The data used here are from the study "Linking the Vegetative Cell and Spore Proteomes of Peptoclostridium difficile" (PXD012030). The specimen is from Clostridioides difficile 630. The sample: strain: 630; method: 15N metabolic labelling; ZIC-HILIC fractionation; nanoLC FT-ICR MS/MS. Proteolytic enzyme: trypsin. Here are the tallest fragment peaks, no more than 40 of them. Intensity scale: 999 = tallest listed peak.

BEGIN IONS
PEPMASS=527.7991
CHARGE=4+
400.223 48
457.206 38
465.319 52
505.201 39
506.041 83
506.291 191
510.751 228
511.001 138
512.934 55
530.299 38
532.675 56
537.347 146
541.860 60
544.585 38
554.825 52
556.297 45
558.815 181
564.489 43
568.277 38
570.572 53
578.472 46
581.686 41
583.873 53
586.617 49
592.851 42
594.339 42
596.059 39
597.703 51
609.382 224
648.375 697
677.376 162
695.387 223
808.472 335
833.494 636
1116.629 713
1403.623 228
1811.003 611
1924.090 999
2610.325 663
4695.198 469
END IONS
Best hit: SPIGRPSPVTPWGKPALGYK (probable)
Calculated mass: 2107.1578 Da
Error: +4.5 ppm
Matched intensity: 57%
Bond coverage: 7 of 19
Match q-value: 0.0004
Species: Clostridioides difficile
Neutral mass: 2107.167 Da
Stretches of unproven order: G4-S7, P8-T10, P11-W12, G13-K14, P15-K20
Ions assigned: y18 (1924.09), y10 (1116.63), y6 (648.38), y8 (833.49), y17 (1811.00), b7 (695.39), y19^4+ isotope (506.29), y10^2+ (558.82), b7-H2O (677.38), y19^4+ (506.04)